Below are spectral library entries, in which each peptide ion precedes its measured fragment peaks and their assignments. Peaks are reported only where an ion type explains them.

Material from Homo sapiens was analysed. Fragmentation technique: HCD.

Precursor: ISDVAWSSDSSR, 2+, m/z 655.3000
173.129 Th, 6 (a2+)
175.119 Th, 9 (y1+)
183.112 Th, 15 (b2-H2O+)
201.124 Th, 58 (b2+)
298.140 Th, 15 (b3-H2O+)
302.133 Th, 16 (int(SDV))
316.151 Th, 36 (b3+)
349.183 Th, 24 (y3+)
373.173 Th, 18 (int(SDVA))
534.217 Th, 5 (y5-NH3+)
551.243 Th, 16 (y5+)
638.275 Th, 70 (y6+)
824.353 Th, 85 (y7+)
895.390 Th, 100 (y8+)
994.454 Th, 14 (y9+)
1109.490 Th, 22 (y10+)
1196.521 Th, 19 (y11+)
Match confidence: high, 90%

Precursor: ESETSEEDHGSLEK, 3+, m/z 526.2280
110.072 Th, 10 (immonium H)
129.103 Th, 27 (y1-H2O+)
130.087 Th, 18 (y1-NH3+)
147.113 Th, 24 (y1+)
189.088 Th, 24 (a2+)
199.072 Th, 43 (b2-H2O+)
217.083 Th, 22 (b2+)
258.147 Th, 14 (y2-H2O+)
328.115 Th, 12 (b3-H2O+)
393.193 Th, 14 (y7++)
429.164 Th, 16 (b4-H2O+)
448.712 Th, 20 (y8-H2O++)
457.716 Th, 13 (y8++)
513.231 Th, 27 (y9-H2O++)
522.240 Th, 25 (y9++)
533.296 Th, 27 (y5+)
556.749 Th, 16 (y10-H2O++)
565.754 Th, 100 (y10++)
616.278 Th, 68 (y11++)
670.351 Th, 21 (y6+)
671.794 Th, 27 (y12-H2O++)
785.384 Th, 18 (y7+)
914.424 Th, 19 (y8+)
Match confidence: very high, 99%

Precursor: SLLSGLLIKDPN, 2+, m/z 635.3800
173.131 Th, 77 (a2+)
201.126 Th, 100 (b2+)
230.117 Th, 79 (y2+)
240.138 Th, 9 (int(LSG-H2O))
258.149 Th, 18 (int(LSG))
284.200 Th, 10 (int(GLL))
314.212 Th, 20 (b3+)
345.145 Th, 24 (y3+)
357.217 Th, 9 (int(IKD))
371.234 Th, 26 (int(LLSG))
440.255 Th, 17 (b5-H2O+)
458.266 Th, 10 (b5+)
470.305 Th, 28 (int(LIKD))
473.242 Th, 59 (y4+)
543.359 Th, 9 (a6+)
553.341 Th, 20 (b6-H2O+)
571.351 Th, 12 (b6+)
586.327 Th, 53 (y5+)
699.411 Th, 39 (y6+)
812.495 Th, 11 (y7+)
869.522 Th, 16 (y8+)
956.559 Th, 38 (y9+)
1040.648 Th, 21 (b10+)
Match confidence: very high, 99%

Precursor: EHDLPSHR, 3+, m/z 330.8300
110.072 Th, 32 (immonium H)
156.593 Th, 10 (y2++)
175.119 Th, 49 (y1+)
225.099 Th, 7 (int(SH))
248.635 Th, 32 (y4++)
249.098 Th, 42 (b2-H2O+)
253.093 Th, 12 (int(HD))
267.109 Th, 18 (b2+)
287.816 Th, 13 (y7+++)
294.167 Th, 5 (y2-H2O+)
295.149 Th, 5 (y2-NH3+)
312.178 Th, 47 (y2+)
324.826 Th, 23 (prec-H2O+++)
364.125 Th, 100 (b3-H2O+)
366.177 Th, 11 (int(HDL))
381.199 Th, 22 (y3-H2O+)
382.137 Th, 30 (b3+)
382.187 Th, 5 (y3-NH3+)
399.210 Th, 83 (y3+)
477.210 Th, 24 (b4-H2O+)
495.220 Th, 13 (b4+)
496.264 Th, 47 (y4+)
Match confidence: very high, 99%